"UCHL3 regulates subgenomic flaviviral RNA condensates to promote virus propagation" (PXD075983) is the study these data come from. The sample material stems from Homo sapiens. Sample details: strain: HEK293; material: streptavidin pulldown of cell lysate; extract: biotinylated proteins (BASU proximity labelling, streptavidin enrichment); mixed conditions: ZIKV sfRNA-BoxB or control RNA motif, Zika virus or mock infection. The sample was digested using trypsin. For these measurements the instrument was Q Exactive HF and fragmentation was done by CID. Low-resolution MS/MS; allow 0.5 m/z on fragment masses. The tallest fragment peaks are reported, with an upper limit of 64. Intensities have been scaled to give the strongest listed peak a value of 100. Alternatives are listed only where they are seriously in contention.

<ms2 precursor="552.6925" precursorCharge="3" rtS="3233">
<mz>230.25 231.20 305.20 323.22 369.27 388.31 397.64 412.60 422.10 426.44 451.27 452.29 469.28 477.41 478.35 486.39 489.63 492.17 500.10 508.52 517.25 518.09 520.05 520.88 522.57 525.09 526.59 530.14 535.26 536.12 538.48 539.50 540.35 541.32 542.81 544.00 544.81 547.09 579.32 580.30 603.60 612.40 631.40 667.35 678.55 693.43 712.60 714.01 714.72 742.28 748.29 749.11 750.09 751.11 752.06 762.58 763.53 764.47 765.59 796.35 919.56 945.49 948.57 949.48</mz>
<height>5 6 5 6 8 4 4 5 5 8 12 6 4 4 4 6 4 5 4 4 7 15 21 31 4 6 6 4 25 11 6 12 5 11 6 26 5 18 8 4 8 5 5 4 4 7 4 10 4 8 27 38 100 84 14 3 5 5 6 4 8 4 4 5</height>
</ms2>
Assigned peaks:
369.27,b1^2
451.27,y1
539.50,b5^2
547.09,parent-H2O^3
579.32,y2
580.30,y2 13C
678.55,y3
765.59,y4
919.56,y6
Peptide matches:
#1 [TMTpro]-K[TMTpro]GPSVQK[TMTpro] | strong, 90%
PTMs: a TMTpro tag on the N-terminus, a TMTpro tag on K1 and a TMTpro tag on K7
Error: +0.3 ppm
Protein: Protein lin-28 homolog B (LIN28B, Q6ZN17)
Location: 240-246